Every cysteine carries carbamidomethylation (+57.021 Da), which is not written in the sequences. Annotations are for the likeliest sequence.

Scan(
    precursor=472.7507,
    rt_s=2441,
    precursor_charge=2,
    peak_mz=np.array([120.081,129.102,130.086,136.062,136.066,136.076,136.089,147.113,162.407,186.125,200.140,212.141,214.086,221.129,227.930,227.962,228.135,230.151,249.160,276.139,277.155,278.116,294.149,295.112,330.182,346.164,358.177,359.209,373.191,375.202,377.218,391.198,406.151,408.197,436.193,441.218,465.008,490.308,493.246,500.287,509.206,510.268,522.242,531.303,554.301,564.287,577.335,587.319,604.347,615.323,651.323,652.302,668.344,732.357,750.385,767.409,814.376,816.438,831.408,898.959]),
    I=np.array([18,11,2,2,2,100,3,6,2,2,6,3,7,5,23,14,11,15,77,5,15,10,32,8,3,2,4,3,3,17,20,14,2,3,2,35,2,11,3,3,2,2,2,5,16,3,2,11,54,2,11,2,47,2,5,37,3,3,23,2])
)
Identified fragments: 147.113 = y1 +K; 294.149 = y2 +M[Oxidation]; 441.218 = y3 +F; 554.301 = y4 +L; 668.344 = y5 +N; 831.408 = y6 +Y; 277.155 = b2 +LY; 391.198 = b3 +N; 129.102 = y1-H2O; 130.086 = y1-NH3; 230.151 = y2-CH4SO; 276.139 = y2-H2O; 377.218 = y3-CH4SO; 604.347 = y5-CH4SO; 651.323 = y5-NH3; 767.409 = y6-CH4SO; 814.376 = y6-NH3; 373.191 = b3-H2O; 249.160 = a2; 200.140 = int(NL-CO); 228.135 = int(NL); 278.116 = int(YN); 295.112 = int(FM[Oxidation]); 375.202 = int(NLF); 408.197 = int(LFM[Oxidation]); 522.242 = int(NLFM[Oxidation]); 120.081 = Imm-F; 136.076 = Imm-Y
Sequence: LYNLFM[Oxidation]K
Confidence in the match: 0.99
Other contenders: -
Modifications: oxidation on M6; Calculated monoisotopic mass: 943.4837 Da; Error: +3.3 ppm; Share of listed intensity explained: 81%; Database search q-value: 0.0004; Precursor neutral mass: 943.487 Da; Stretches of unproven order: none

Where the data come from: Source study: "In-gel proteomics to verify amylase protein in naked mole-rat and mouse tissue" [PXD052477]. The study's record names Mus musculus and Heterocephalus glaber. Experimental condition: extract: in-gel tryptic digest. Proteins were proteolysed with trypsin. Fragmentation by HCD; spectra measured on Orbitrap Exploris 480.